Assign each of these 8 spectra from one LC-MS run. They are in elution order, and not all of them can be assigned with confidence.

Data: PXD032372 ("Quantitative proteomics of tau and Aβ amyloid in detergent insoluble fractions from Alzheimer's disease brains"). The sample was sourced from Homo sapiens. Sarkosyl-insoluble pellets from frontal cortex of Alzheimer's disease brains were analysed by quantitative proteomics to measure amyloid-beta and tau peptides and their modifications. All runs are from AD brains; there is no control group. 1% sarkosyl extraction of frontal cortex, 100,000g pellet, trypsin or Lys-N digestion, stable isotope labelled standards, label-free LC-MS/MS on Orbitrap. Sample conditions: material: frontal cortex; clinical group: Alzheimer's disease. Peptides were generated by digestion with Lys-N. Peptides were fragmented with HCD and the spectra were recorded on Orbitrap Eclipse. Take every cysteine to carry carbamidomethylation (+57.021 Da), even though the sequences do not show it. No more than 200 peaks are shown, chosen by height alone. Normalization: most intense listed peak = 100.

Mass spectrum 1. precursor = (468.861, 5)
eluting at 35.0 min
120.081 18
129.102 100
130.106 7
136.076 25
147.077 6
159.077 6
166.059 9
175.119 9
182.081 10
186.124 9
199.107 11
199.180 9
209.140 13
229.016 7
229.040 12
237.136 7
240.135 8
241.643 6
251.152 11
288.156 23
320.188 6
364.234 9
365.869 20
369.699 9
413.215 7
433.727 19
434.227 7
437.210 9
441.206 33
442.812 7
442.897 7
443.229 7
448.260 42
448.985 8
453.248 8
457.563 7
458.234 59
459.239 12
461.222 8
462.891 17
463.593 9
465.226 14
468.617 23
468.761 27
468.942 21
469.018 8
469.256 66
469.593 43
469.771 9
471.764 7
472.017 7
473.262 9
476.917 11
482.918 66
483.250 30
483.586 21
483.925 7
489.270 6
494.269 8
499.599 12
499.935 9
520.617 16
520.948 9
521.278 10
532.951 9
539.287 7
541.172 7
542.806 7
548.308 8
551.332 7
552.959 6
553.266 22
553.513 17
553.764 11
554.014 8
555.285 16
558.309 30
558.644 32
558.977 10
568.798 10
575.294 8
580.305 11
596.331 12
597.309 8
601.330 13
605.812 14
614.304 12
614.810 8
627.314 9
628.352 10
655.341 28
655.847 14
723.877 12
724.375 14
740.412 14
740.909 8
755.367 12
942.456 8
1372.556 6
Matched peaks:
mz,ion
120.081,b2-H2O++
237.136,y5++
240.135,b2-NH3
288.156,y3
364.234,int. LIH
365.869,y12+++
369.699,y8++
433.727,y10++
434.227,y10++ M+1
441.206,b4-NH3
458.234,b4
459.239,b4 M+1
473.262,y5
482.918,y15+++
483.250,y15+++ M+1
483.586,y15+++ M+2
483.925,y15+++ M+3
489.270,y11-NH3++
520.617,y16+++
520.948,y16+++ M+1
521.278,y16+++ M+2
539.287,y12-H2O++
548.308,y12++
555.285,b5
558.309,y17+++
558.644,y17+++ M+1
558.977,y17+++ M+2
597.309,y13-NH3++
601.330,y7
605.812,y13++
628.352,y19+++
655.341,y14++
655.847,y14++ M+1
723.877,y15++
724.375,y15++ M+1
Ranking:
* KQSNPLLIHVDTKAGHGAGKPTA (confidence 0.99)
Matched intensity: 41%
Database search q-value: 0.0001
Protein: Prolyl endopeptidase (PREP, P48147)
Protein positions: 665-687
Species: Homo sapiens

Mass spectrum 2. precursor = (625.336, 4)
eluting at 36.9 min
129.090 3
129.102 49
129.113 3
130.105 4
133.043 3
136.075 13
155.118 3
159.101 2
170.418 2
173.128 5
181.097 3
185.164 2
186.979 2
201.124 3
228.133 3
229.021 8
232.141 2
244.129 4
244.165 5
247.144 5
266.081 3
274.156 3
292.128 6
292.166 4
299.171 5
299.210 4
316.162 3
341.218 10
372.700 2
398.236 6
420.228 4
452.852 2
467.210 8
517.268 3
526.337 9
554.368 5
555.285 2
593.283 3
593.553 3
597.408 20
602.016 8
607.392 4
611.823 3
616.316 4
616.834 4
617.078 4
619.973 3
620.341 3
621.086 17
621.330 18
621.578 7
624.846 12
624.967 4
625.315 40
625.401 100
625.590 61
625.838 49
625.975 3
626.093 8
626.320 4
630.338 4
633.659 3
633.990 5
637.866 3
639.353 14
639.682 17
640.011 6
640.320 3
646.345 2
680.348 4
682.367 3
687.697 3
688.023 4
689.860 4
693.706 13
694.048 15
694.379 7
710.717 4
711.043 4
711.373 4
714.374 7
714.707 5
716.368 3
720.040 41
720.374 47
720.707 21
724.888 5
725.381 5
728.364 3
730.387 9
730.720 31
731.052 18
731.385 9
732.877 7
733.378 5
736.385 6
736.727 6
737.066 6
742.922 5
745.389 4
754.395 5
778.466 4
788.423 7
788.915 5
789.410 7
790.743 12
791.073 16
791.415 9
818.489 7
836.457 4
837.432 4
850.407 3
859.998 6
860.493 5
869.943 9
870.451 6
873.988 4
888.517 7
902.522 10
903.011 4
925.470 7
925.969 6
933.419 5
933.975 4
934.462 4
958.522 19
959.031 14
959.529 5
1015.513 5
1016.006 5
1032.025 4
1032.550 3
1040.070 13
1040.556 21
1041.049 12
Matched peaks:
mz,ion
129.102,y1-H2O
129.113,imm R
130.105,y1-H2O M+1
136.075,imm Y
228.133,y4++
244.165,y2
274.156,b2-H2O
292.166,b2
341.218,y3
420.228,b3
620.341,y18+++
621.086,parent-NH3++++
637.866,y12++
639.353,y19+++
639.682,y19+++ M+1
640.011,y19+++ M+2
693.706,y20+++
720.040,b20+++
720.374,b20+++ M+1
720.707,b20+++ M+2
736.385,y21+++
790.743,y22+++
791.073,y22+++ M+1
836.457,y16-NH3++
958.522,y19++
959.031,y19++ M+1
959.529,y19++ M+2
1040.070,y20++
Ranking:
* KYQYGGLNSGRPVTPPRTANPPK (confidence 0.90)
Matched intensity: 31%
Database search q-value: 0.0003
Protein: Serine/threonine-protein phosphatase PP1-beta catalytic subunit (PPP1CB, P62140)
Protein positions: 303-325
Species: Homo sapiens

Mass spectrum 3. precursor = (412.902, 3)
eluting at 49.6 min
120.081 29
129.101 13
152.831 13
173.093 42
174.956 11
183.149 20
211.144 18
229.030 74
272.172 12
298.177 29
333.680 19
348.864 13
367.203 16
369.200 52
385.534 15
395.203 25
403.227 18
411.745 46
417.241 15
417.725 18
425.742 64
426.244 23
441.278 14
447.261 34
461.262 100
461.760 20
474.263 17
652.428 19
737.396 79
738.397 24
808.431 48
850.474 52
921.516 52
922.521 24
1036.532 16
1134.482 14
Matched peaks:
mz,ion
183.149,int. PL-CO
211.144,int. PL
298.177,y3-H2O
333.680,b6++
367.203,b3
369.200,b7++
425.742,b8++
426.244,b8++ M+1
461.262,b9++
461.760,b9++ M+1
737.396,b7
738.397,b7 M+1
850.474,b8
921.516,b9
922.521,b9 M+1
Ranking:
* KTHLGEALAPLS (confidence 0.90)
Matched intensity: 54%
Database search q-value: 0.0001
Protein: Neurosecretory protein VGF (VGF, O15240)
Protein positions: 255-266
Species: Homo sapiens

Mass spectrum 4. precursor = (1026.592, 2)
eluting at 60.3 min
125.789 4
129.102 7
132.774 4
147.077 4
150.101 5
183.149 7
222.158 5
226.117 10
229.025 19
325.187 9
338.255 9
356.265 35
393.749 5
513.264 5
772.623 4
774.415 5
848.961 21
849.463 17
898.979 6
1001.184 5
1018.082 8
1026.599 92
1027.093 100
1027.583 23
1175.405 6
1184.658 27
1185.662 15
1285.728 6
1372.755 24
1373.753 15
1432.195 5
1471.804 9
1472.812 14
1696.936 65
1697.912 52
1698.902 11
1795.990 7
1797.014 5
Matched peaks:
mz,ion
226.117,int. PQ
325.187,int. VPQ
338.255,b3-H2O
356.265,b3
513.264,int. PQVST
774.415,y7
848.961,y16++
849.463,y16++ M+1
1018.082,parent-NH3++
1026.599,parent++
1027.093,parent++ M+1
1184.658,y11
1185.662,y11 M+1
1285.728,y12
1372.755,y13
1373.753,y13 M+1
1471.804,y14
1472.812,y14 M+1
1696.936,y16
1795.990,y17
Ranking:
* KKVPQVSTPTLVEVSRNLG (confidence 0.90)
Matched intensity: 73%
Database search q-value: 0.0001
Protein: Albumin (ALB, P02768)
Protein positions: 437-455
Species: Homo sapiens

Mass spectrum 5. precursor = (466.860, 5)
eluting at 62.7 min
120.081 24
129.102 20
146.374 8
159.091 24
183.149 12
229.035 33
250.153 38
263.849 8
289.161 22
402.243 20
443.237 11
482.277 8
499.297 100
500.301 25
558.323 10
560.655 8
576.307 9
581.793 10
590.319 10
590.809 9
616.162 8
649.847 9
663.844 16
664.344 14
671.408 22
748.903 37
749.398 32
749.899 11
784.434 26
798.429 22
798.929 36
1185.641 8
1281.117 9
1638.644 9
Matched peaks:
mz,ion
120.081,imm F
250.153,y5++
289.161,y3
402.243,y4
482.277,y5-NH3
499.297,y5
500.301,y5 M+1
581.793,b10-NH3++
590.319,b10++
663.844,b11++
664.344,b11++ M+1
748.903,b13++
798.429,b14++
798.929,b14++ M+1
Ranking:
* KEDLEGHRTLFIGVHVPLGGR (confidence 0.90)
Matched intensity: 57%
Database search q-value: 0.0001
Protein: Sodium-driven chloride bicarbonate exchanger (SLC4A10, Q6U841)
Protein positions: 39-59
Species: Homo sapiens

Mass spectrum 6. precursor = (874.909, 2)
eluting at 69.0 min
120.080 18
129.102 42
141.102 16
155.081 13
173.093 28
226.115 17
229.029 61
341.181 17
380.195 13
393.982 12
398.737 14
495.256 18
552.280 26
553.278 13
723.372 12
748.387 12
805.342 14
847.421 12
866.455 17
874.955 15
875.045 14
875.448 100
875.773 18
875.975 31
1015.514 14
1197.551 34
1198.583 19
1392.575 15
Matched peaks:
mz,ion
120.080,imm F
155.081,y2-H2O
173.093,y2
341.181,y4
380.195,int. PGPAG
495.256,y6
552.280,y7
1197.551,b11
Ranking:
* KFAFSSEDEGVGPGPAGP (confidence 0.60)

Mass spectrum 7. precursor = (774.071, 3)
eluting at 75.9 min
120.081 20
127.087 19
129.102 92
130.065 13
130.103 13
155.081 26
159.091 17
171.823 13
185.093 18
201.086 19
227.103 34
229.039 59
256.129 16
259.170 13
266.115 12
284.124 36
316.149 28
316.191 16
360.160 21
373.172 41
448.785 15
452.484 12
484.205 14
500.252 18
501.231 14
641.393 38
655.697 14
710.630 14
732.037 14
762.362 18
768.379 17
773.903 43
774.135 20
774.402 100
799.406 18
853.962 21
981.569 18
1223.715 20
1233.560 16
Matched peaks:
mz,ion
201.086,y2-H2O
266.115,int. EGP-H2O
284.124,int. EGP
316.149,y3
373.172,y4
484.205,y5-NH3
501.231,y5
641.393,b6
853.962,b17++
981.569,b10
1223.715,b12
Ranking:
* KIKGDVPSVGLEGPDVDLQGPEA (confidence 0.90)
Matched intensity: 27%
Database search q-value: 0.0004
Protein: Neuroblast differentiation-associated protein AHNAK (AHNAK, Q09666)
Protein positions: 5207-5229
Species: Homo sapiens

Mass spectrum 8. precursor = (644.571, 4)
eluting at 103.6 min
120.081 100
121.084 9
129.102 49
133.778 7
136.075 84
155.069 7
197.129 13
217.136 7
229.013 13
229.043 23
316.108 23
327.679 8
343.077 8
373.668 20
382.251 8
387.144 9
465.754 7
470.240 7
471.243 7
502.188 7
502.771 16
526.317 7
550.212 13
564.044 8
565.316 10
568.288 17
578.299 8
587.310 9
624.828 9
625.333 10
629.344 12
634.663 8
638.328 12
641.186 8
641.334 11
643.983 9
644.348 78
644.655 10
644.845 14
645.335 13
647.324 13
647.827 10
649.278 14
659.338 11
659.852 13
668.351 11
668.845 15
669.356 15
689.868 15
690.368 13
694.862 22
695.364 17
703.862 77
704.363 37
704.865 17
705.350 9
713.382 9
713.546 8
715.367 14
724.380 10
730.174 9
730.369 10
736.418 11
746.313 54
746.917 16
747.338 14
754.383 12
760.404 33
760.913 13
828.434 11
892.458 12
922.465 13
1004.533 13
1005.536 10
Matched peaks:
mz,ion
120.081,imm F
121.084,imm F M+1
136.075,imm Y
197.129,int. PV
316.108,y2
373.668,y6++
387.144,y3
502.771,b8++
550.212,y4
568.288,int. PVYAH
624.828,b10++
625.333,b10++ M+1
649.278,y5
659.338,b11-H2O++
668.351,b11++
694.862,b12-H2O++
695.364,b12-H2O++ M+1
703.862,b12++
704.363,b12++ M+1
704.865,b12++ M+2
730.369,b18+++
760.404,b13++
1004.533,b8
1005.536,b8 M+1
Ranking:
* KACFLRDIPFSAIYFPVYAHC (confidence 0.99)
Matched intensity: 46%
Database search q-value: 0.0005
Protein: Electrogenic aspartate/glutamate antiporter SLC25A12, mitochondrial (SLC25A12, O75746)
Protein positions: 485-505
Species: Homo sapiens